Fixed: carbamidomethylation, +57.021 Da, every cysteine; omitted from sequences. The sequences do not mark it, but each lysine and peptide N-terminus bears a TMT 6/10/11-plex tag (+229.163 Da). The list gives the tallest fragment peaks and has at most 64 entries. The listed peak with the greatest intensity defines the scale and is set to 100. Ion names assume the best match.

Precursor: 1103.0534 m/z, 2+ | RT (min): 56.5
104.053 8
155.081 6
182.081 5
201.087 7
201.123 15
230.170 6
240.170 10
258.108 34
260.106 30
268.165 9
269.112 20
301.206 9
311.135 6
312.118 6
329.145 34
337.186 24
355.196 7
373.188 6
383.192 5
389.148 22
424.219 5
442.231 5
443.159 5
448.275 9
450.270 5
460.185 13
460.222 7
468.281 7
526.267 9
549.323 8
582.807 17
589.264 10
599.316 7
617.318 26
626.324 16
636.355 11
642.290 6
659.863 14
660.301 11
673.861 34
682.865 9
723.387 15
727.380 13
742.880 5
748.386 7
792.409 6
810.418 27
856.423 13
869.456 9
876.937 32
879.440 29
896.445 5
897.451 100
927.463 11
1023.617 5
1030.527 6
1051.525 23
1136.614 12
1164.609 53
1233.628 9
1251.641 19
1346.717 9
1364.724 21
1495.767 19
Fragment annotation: 182.081 -> y1 +Y, 269.112 -> y2 +S, 301.206 -> b1 +A, 448.275 -> b2 +F, 549.323 -> b3 +T, 636.355 -> b4 +S, 723.387 -> b5 +S, 810.418 -> b6 +S, 897.451 -> b7 +S, 1051.525 -> b9 +PG, 1164.609 -> b10 +I, 1251.641 -> b11 +S, 1364.724 -> b12 +L, 1495.767 -> b13 +M, 792.409 -> b6-H2O, 879.440 -> b7-H2O, 1233.628 -> b11-H2O, 1346.717 -> b12-H2O, 869.456 -> a7, 1136.614 -> a10, 155.081 -> internal PG, 201.087 -> internal EA, 201.123 -> internal IS, 258.108 -> internal QE, 260.106 -> internal MQ, 268.165 -> internal PGI, 311.135 -> internal QEA-H2O, 329.145 -> internal QEA, 355.196 -> internal SPGI, 373.188 -> internal LMQ, 389.148 -> internal MQE, 442.231 -> internal QEAI, 460.185 -> internal MQEA, 460.222 -> internal SLMQ, 468.281 -> internal PGISL, 104.053 -> imm M, 230.170 -> cleaved tag
Peptide candidates:
#1 AFTSSSSPGISLMQEAISY (99%)
Modifications: only the fixed ones | Monoisotopic mass: 2204.0874 Da | Error: +2.2 ppm | Explained intensity: 67% | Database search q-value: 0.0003 | Precursor neutral mass: 2204.092 Da | Stretches of unproven order: P8-G9, Q14-I17

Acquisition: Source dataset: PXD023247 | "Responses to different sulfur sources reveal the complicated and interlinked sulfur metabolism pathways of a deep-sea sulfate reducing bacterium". In terms of species, the sample is from Oceanidesulfovibrio marinus. Recorded for this sample: run type: fraction series; strain: CS1; material: cells. The proteins were cleaved with trypsin. Acquired on Q Exactive Plus with HCD.